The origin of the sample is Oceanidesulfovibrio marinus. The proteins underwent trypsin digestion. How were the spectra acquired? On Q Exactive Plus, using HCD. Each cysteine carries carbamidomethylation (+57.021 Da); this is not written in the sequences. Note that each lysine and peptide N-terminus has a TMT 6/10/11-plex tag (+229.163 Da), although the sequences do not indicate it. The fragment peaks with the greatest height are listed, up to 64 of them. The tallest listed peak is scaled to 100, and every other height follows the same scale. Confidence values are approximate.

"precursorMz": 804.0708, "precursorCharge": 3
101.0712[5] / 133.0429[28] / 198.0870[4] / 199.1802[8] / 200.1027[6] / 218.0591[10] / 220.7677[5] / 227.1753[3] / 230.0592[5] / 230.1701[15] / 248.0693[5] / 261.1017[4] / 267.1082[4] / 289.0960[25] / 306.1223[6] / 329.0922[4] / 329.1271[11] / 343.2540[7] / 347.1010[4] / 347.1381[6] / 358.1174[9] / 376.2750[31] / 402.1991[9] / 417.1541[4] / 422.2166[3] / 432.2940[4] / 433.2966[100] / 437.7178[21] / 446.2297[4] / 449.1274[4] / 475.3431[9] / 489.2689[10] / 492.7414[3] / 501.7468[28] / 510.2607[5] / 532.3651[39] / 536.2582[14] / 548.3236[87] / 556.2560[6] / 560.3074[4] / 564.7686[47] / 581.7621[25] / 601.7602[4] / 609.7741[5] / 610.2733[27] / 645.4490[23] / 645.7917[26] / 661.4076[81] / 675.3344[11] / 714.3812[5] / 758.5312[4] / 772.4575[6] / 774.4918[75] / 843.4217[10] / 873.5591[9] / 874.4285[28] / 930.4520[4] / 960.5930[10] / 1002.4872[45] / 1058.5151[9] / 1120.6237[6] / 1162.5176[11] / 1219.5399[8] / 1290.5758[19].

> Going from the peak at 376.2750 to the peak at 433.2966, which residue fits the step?
The difference is 57.0216, which corresponds to glycine (G), residue mass 57.0215.

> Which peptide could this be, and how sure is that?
{"IGCDQAQCGACSVIIN(deam)GK": "near certain, 99%"}

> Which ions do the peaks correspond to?
101.0712 → imm(Q)
133.0429 → imm(C(cam))
199.1802 → int(II-CO)
200.1027 → int(QA)
218.0591 → int(GC)
227.1753 → int(II)
230.0592 → int(CS-H2O)
230.1701 → whole tag
248.0693 → int(CS)
261.1017 → int(QC-CO)
289.0960 → int(QC)
329.1271 → int(CSV-H2O)
343.2540 → b1
347.1381 → int(CSV)
376.2750 → y1
417.1541 → int(AQCG)
433.2966 → y2
449.1274 → int(CGAC)
548.3236 → y3
560.3074 → b3
661.4076 → y4
675.3344 → b4
774.4918 → y5
873.5591 → y6
874.4285 → b6
960.5930 → y7
1002.4872 → b7
1120.6237 → y8
1162.5176 → b8
1219.5399 → b9
1290.5758 → b10